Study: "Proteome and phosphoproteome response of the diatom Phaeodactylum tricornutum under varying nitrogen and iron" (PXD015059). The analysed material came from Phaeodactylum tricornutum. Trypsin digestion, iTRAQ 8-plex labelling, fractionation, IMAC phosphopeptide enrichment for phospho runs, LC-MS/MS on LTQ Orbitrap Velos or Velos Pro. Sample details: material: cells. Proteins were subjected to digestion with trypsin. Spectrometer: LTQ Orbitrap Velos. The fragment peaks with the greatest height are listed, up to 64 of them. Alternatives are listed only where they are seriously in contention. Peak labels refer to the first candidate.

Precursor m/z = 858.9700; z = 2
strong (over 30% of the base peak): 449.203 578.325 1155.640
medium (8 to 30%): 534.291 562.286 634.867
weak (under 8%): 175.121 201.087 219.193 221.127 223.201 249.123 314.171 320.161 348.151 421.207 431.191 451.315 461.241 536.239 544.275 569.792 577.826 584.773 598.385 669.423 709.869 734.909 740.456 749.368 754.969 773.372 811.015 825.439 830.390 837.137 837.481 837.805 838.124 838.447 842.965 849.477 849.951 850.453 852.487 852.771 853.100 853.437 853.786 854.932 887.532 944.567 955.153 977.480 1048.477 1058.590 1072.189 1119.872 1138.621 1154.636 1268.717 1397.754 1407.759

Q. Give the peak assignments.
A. 201.087 = int(AE), 221.127 = a2, 249.123 = b2, 314.171 = int(AEI), 320.161 = b3, 421.207 = a4, 431.191 = b4-18, 449.203 = b4, 451.315 = y1, 461.241 = int(FAEI), 534.291 = a5, 544.275 = b5-18, 562.286 = b5, 578.325 = y8^2+, 598.385 = y2, 634.867 = y9^2+, 669.423 = y3, 734.909 = y11^2+, 740.456 = y4, 773.372 = b7, 830.390 = b8, 849.951 = precursor-18^2+, 850.453 = precursor-17^2+, 887.532 = y5, 944.567 = y6, 977.480 = b9, 1058.590 = y7, 1138.621 = y8-17, 1155.640 = y8, 1268.717 = y9, 1397.754 = y10

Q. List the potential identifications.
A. TFAEIPNGFAAFK[iTRAQ8plex]
Probability: 0.99

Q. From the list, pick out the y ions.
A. y1, y2, y3, y4, y5, y6, y7, y8, y9, y10 and y11.